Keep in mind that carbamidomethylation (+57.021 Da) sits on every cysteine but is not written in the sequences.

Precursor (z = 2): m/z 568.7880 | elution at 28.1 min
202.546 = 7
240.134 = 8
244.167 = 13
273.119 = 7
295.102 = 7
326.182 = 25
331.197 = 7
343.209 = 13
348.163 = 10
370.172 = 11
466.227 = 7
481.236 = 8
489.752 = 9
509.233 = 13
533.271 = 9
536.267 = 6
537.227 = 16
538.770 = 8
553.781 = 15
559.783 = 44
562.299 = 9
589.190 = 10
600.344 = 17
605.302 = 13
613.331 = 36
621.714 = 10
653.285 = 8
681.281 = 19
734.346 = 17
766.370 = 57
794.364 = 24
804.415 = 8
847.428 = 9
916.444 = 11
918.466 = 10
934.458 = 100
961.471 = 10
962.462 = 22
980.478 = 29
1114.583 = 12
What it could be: {"ASNLESGIPAR + a sodium ion in place of a proton (+21.982 Da) (site open)": "90%"}
Measured neutral mass: 1135.561 Da
Peaks accounted for:
  273.12 b3
  326.18 y3-NH3
  343.21 y3
  481.24 y9-NH3++
  489.75 y9++
  509.23 a5
  533.27 y10++
  537.23 b5
  559.78 precursor-H2O++
  600.34 y6
  653.29 a7
  681.28 b7
  734.35 y7-NH3
  766.37 a8
  794.36 b8
  847.43 y8-NH3
  934.46 a10
  961.47 y9-NH3
  962.46 b10

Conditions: The proteins were cleaved with trypsin. Spectra were recorded on Q Exactive using HCD fragmentation.